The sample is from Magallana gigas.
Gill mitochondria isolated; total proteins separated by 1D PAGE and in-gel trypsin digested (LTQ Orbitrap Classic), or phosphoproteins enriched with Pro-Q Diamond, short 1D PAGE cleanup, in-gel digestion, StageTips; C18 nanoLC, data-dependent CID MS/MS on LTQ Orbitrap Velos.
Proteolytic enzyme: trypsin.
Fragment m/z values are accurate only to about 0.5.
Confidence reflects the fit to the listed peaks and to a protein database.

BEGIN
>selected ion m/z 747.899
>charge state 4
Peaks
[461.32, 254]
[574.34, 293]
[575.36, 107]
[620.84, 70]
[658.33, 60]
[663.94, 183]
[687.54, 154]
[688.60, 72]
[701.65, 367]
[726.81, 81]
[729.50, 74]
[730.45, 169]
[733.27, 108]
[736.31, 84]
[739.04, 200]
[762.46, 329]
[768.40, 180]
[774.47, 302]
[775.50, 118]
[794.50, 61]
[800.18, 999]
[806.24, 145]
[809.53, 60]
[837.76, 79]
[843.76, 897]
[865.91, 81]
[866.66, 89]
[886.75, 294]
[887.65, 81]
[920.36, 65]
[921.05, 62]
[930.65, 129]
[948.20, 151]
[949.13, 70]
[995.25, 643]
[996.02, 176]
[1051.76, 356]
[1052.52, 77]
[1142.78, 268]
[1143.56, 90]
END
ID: SWALHEDQHTILSVLEELLSILENAK (90%)
Elemental formula: C134H214N34O43
Monoisotopic mass: 2987.5604 Da
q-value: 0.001
Residues whose order the peaks leave open: S1-S13, N24-K26
What each peak is: y4 (461.32), y5 (574.34), y6 (687.54), y7 (774.47), y13(2+) (736.31), b14(2+) (809.53), b15(2+) (865.91), b16(2+) (930.65), b17(2+) (995.25), b17(3+) (663.94), b18(2+) (1051.76), b18(3+) (701.65), b20(3+) (768.40), b22(3+) (843.76), b23(3+) (886.75), b20-18(2+) (1142.78), y5 M+1 (575.36), y6 M+1 (688.60), y7 M+1 (775.50)